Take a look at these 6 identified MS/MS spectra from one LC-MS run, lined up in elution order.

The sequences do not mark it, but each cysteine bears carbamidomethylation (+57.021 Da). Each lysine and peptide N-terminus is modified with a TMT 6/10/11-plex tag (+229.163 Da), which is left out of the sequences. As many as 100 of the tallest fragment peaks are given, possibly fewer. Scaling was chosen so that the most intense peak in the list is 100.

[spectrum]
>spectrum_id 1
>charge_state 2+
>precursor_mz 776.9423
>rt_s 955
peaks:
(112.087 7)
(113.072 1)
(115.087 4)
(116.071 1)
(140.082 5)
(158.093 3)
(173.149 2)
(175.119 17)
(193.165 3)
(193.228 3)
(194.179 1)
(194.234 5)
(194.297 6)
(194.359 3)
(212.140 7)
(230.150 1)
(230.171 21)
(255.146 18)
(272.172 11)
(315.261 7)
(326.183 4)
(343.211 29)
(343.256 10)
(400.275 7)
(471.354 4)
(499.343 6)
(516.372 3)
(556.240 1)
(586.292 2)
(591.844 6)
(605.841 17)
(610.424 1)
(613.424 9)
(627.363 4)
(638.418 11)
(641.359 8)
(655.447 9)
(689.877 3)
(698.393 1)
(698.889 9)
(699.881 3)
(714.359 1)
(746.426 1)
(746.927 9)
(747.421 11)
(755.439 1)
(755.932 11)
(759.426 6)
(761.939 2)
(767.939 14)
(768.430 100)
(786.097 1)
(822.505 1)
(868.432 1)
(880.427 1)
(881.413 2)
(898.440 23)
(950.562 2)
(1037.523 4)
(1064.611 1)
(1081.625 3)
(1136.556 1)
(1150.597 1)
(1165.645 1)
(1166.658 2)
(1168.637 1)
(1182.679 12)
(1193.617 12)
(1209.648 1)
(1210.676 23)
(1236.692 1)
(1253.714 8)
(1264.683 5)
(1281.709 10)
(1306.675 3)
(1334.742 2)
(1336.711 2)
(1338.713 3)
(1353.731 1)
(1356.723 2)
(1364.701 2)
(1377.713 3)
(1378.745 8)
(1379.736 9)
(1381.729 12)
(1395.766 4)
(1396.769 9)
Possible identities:
- LGVRPSQGGEAPR 99%
Peak annotations: 175.12 y1, 272.17 y2, 343.21 y3, 586.29 y6, 714.36 y7, 898.44 y9, 343.26 b1, 400.28 b2, 499.34 b3, 655.45 b4, 1081.63 b9, 1210.68 b10, 605.84 b10++, 1281.71 b11, 641.36 b11++, 1378.75 b12, 689.88 b12++, 158.09 y1-NH3, 255.15 y2-NH3, 326.18 y3-NH3, 880.43 y9-H2O, 881.41 y9-NH3, 1037.52 y10-NH3, 1193.62 y12-NH3, 638.42 b4-NH3, 822.51 b6-NH3, 950.56 b7-NH3, 1064.61 b9-NH3, 1264.68 b11-NH3, 315.26 a1, 471.35 a3, 1182.68 a10, 1253.71 a11, 767.94 prec-H2O++, 768.43 prec-NH3++, 556.24 int PSQGGE, 112.09 imm(R-NH3), 230.17 whole tag

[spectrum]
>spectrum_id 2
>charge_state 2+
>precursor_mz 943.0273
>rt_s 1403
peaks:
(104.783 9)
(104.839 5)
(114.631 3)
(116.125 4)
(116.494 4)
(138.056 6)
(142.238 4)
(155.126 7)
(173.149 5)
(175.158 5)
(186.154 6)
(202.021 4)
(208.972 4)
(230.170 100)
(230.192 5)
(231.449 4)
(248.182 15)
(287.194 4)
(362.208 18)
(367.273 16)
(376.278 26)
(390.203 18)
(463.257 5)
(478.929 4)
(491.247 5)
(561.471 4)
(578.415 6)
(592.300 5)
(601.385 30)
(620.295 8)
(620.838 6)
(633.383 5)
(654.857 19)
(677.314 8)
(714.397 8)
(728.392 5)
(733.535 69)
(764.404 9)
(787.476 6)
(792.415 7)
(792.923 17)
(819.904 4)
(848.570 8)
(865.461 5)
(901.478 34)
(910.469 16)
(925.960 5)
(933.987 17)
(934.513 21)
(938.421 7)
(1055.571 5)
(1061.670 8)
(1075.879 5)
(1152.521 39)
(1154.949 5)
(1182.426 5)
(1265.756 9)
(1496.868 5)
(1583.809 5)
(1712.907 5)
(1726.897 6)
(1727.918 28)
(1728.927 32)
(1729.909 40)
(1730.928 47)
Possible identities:
- CTEGFNVDKK 99%
Peak annotations: 376.28 y1, 733.54 y2, 848.57 y3, 1061.67 y5, 1265.76 y7, 633.38 y7++, 390.20 b1, 491.25 b2, 620.30 b3, 677.31 b4, 938.42 b6, 1152.52 b8, 362.21 a1, 463.26 a2, 592.30 a3, 934.51 prec-NH3++, 230.17 whole tag

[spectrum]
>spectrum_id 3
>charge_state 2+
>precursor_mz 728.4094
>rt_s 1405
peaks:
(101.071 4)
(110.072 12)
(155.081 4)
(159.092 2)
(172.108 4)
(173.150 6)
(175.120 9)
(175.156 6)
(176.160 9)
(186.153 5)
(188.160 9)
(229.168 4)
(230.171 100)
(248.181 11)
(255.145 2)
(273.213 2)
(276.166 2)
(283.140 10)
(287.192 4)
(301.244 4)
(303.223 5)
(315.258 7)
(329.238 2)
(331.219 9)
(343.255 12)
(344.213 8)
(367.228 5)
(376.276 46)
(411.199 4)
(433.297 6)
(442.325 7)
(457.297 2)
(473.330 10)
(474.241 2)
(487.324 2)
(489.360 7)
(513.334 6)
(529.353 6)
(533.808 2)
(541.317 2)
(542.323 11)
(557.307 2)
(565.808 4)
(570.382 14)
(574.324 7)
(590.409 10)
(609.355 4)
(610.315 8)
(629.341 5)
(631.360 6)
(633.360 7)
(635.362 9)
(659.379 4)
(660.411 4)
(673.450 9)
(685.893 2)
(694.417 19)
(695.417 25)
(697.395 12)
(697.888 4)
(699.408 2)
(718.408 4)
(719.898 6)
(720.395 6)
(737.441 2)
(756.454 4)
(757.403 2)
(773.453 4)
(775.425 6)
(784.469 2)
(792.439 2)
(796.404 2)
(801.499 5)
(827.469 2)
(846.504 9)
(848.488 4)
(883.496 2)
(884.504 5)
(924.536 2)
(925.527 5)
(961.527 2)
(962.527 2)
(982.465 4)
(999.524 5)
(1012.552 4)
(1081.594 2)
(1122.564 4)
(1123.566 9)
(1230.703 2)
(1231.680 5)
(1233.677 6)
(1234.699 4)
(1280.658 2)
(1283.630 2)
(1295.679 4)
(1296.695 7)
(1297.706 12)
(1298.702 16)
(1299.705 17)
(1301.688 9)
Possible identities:
- INDGQWHK 98%
Peak annotations: 376.28 y1, 513.33 y2, 699.41 y3, 827.47 y4, 884.50 y5, 999.52 y6, 343.26 b1, 457.30 b2, 629.34 b4, 757.40 b5, 315.26 a1, 719.90 prec-NH3++, 101.07 imm(Q), 110.07 imm(H), 159.09 imm(W), 230.17 whole tag, 720.40 prec-NH3++ isotope

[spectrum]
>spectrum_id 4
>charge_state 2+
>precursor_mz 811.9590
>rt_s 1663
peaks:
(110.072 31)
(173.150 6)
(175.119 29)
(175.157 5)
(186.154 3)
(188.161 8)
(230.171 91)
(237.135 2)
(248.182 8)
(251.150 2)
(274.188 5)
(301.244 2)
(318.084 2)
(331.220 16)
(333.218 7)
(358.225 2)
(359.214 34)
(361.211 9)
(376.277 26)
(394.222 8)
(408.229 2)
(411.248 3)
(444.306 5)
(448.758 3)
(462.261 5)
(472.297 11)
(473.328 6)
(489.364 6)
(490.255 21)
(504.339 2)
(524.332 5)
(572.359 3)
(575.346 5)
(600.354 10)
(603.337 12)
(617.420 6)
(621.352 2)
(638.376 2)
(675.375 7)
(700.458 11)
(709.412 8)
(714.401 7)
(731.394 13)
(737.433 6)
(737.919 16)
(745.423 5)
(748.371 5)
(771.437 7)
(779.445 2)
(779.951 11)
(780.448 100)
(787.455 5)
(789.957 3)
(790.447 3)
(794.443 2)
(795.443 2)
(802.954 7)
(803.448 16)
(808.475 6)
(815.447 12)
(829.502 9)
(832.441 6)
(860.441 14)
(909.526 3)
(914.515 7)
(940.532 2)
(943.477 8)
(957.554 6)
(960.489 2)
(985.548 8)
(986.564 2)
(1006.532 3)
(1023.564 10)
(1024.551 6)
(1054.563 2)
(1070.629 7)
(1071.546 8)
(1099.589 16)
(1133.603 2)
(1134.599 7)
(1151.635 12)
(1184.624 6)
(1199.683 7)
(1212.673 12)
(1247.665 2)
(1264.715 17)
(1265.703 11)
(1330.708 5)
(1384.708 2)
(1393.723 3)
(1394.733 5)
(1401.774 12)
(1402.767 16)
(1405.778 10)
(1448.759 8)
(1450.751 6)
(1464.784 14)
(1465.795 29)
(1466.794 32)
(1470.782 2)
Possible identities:
- ELQNTVANLHVR 90%
Peak annotations: 175.12 y1, 274.19 y2, 411.25 y3, 524.33 y4, 638.38 y5, 709.41 y6, 808.48 y7, 909.53 y8, 1023.56 y9, 1151.64 y10, 1264.72 y11, 359.21 b1, 472.30 b2, 600.35 b3, 714.40 b4, 815.45 b5, 914.52 b6, 985.55 b7, 1099.59 b8, 1212.67 b9, 675.38 b10++, 394.22 y3-NH3, 621.35 y5-NH3, 1006.53 y9-NH3, 1134.60 y10-NH3, 331.22 a1, 444.31 a2, 572.36 a3, 787.46 a5, 957.55 a7, 802.95 prec-H2O++, 803.45 prec-NH3++, 110.07 imm(H), 230.17 whole tag

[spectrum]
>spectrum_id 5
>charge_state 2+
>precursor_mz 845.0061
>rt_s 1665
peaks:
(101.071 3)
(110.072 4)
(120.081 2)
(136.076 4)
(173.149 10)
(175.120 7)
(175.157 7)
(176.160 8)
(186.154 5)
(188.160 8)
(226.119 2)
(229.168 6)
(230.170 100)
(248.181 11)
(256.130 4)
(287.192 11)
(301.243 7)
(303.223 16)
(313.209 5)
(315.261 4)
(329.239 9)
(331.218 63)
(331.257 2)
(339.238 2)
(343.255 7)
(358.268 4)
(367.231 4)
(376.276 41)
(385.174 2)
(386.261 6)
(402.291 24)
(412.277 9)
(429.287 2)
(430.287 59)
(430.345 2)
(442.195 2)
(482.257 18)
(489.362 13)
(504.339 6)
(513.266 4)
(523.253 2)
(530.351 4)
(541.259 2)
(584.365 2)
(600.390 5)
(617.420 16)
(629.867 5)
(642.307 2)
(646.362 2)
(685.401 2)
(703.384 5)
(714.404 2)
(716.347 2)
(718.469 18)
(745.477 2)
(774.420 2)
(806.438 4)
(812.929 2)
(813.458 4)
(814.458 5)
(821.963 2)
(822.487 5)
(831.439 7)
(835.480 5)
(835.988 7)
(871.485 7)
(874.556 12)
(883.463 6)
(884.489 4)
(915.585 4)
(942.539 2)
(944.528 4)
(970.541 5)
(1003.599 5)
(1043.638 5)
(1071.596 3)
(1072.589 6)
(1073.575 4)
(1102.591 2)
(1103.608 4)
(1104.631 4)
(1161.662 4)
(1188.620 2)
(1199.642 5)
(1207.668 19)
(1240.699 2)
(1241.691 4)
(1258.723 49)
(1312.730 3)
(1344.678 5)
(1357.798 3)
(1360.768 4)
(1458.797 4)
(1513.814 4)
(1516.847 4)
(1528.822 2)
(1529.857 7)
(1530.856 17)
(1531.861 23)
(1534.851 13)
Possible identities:
- VTSEGAGLQLQK 99%
Peak annotations: 376.28 y1, 504.34 y2, 617.42 y3, 745.48 y4, 915.59 y6, 1043.64 y8, 1360.77 y11, 329.24 b1, 430.29 b2, 646.36 b4, 703.38 b5, 774.42 b6, 831.44 b7, 944.53 b8, 1072.59 b9, 358.27 y1-H2O, 600.39 y3-NH3, 412.28 b2-H2O, 301.24 a1, 402.29 a2, 101.07 imm(Q), 230.17 whole tag

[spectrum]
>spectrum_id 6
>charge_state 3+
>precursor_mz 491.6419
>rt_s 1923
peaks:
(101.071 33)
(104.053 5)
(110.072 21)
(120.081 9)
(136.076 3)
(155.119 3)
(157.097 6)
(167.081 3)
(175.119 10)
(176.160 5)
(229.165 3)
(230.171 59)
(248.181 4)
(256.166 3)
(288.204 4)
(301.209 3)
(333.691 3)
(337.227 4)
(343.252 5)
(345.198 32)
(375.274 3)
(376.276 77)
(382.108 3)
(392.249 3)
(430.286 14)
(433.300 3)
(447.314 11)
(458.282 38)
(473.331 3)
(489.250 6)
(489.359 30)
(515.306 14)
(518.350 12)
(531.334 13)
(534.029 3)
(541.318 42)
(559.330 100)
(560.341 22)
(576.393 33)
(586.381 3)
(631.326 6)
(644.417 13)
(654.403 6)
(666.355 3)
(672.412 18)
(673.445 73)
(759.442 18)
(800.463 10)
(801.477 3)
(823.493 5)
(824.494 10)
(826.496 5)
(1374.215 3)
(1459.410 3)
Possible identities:
- DLTIQPSLK 99%
Peak annotations: 376.28 y1, 489.36 y2, 576.39 y3, 673.45 y4, 337.23 y4++, 345.20 b1, 458.28 b2, 559.33 b3, 672.41 b4, 392.25 y5-H2O++, 541.32 b3-H2O, 654.40 b4-H2O, 430.29 a2, 531.33 a3, 644.42 a4, 101.07 imm(Q), 230.17 whole tag

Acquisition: organism=Homo sapiens. Experimental condition: run type: fraction series; material: synovial tissue; mixed groups: rheumatoid arthritis pools and osteoarthritis pools; extract: high pH reversed-phase peptide fraction. Protein cleavage by trypsin. Run on Q Exactive, fragmented with HCD.